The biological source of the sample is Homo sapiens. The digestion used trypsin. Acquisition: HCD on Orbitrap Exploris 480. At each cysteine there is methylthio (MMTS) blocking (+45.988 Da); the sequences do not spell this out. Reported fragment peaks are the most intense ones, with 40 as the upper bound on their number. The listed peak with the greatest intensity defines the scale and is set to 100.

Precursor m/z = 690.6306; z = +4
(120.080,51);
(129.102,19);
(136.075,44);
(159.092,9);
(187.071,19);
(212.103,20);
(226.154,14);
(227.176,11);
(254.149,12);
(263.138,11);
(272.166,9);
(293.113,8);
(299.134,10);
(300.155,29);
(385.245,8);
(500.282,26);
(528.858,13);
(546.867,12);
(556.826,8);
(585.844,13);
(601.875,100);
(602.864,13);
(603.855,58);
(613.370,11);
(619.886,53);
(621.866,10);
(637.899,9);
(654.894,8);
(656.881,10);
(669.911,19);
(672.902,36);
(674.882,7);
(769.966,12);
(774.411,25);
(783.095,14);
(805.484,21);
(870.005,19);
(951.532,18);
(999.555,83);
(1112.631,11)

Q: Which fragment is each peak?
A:
774.411	y7
999.555	y9 +PK
500.282	y9(2+)
1112.631	y10 +I
556.826	y10(2+)
613.370	y11(2+) +L
669.911	y12(2+) +I
769.966	y14(2+) +SI
805.484	y15(2+) +A
870.005	y16(2+) +E
951.532	y17(2+) +Y
783.095	y21(3+)
187.071	b2 +EG
300.155	b3 +I
129.102	y1-H2O
272.166	a3
212.103	int. PN
226.154	int. PK
227.176	int. IL
293.113	int. YE
299.134	int. PNS
385.245	int. ASII
120.080	F immonium
136.075	Y immonium

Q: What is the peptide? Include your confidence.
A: EGILPNSFYEASIILIPKPGRDTTK - high, 99%

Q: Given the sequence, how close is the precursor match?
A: Against the calculated m/z of 690.6299, the error is +1.0 ppm.

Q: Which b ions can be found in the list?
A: b2 and b3.

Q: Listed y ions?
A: y7, y9, y10, y11, y12, y14, y15, y16, y17 and y21.